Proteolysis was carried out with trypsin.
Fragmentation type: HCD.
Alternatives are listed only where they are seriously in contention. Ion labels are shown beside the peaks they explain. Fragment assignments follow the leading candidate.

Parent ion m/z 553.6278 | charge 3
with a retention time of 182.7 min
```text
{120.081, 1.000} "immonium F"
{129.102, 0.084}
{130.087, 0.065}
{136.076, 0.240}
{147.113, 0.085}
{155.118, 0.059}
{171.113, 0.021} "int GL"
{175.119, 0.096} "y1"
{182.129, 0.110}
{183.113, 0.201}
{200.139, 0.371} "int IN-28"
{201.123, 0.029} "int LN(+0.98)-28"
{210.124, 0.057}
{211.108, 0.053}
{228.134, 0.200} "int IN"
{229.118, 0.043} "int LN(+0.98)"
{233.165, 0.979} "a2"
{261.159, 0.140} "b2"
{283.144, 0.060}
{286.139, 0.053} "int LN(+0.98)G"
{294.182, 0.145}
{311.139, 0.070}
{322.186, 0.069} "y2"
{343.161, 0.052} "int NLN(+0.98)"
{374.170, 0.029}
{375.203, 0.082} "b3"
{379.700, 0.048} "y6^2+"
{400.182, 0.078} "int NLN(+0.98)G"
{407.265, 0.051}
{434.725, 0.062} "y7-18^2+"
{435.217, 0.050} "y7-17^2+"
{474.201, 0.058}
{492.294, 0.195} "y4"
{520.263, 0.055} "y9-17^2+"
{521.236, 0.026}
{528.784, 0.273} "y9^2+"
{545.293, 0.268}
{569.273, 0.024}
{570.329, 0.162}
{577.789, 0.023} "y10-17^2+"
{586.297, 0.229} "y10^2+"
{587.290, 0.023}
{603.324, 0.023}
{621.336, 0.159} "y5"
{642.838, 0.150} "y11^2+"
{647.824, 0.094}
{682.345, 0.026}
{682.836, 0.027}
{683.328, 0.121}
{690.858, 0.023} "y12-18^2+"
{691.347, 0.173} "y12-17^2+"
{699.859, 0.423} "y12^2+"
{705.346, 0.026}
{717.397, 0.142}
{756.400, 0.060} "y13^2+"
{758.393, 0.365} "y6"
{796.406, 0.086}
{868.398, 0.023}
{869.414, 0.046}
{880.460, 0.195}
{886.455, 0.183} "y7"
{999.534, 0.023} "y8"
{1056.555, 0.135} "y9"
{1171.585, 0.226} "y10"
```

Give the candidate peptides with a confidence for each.
FINLN(+0.98)GLQHEGIFR
Assignment confidence: very high, 99%

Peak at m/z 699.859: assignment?
Peak m/z 699.859 -> y12^2+: the last 12 residues (NLNGLQHEGIFR), charge 2+.

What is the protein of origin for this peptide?
Rho GTPase-activating protein 4 (ARHGAP4, P98171), residues 530 to 543.